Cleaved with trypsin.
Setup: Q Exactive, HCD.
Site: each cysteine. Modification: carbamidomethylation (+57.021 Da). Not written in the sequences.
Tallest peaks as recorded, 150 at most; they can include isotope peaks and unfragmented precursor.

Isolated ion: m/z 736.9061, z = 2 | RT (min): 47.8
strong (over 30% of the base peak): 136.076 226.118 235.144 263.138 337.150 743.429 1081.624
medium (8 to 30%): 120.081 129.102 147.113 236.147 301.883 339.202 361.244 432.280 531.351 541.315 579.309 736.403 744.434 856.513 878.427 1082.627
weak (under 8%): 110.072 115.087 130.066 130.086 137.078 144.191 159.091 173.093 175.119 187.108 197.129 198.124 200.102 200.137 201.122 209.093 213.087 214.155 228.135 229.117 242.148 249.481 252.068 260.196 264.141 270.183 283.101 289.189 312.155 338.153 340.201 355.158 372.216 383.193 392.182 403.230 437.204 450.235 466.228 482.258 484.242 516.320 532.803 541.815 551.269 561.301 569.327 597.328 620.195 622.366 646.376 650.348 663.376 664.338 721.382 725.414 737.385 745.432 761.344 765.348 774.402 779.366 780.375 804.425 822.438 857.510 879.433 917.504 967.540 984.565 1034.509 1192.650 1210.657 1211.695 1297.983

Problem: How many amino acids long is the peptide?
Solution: Residue count: 13.

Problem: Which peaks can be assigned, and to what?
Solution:
235.144  a2
743.429  y7
136.076  Y immonium
263.138  b2
337.150  internal EPQ-18
226.118  internal PQ
1081.624  y10
856.513  y8
541.315  y10^2+
744.434  y7 M+1
339.202  internal PQL
1082.627  y10 M+1
531.351  y5
147.113  y1
236.147  a2 M+1
432.280  y4
129.102  y1-18
361.244  y3
541.815  y10^2+ M+1
857.510  y8 M+1
392.182  b3
967.540  y9-17
984.565  y9
597.328  y11-17^2+
1192.650  y11-18
372.216  y7^2+
198.124  internal PQ-28
229.117  internal VE
260.196  y2
383.193  internal PDVA
338.153  internal EPQ-18 M+1
312.155  internal PDV
264.141  b2 M+1
484.242  internal PDVAT
650.348  internal PQLPDV
1210.657  y11
725.414  y7-18
130.086  y1-17
532.803  y10-17^2+
646.376  y6
213.087  internal PD
355.158  internal EPQ
745.432  y7 M+2
242.148  internal QL
137.078  Y immonium M+1
201.122  internal VE-28
214.155  internal QL-28
173.093  internal AT

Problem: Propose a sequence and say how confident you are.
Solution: YVEPQLPDVATLK [0.99]

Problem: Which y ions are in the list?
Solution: y1, y2, y3, y4, y5, y6, y7, y8, y9, y10 and y11.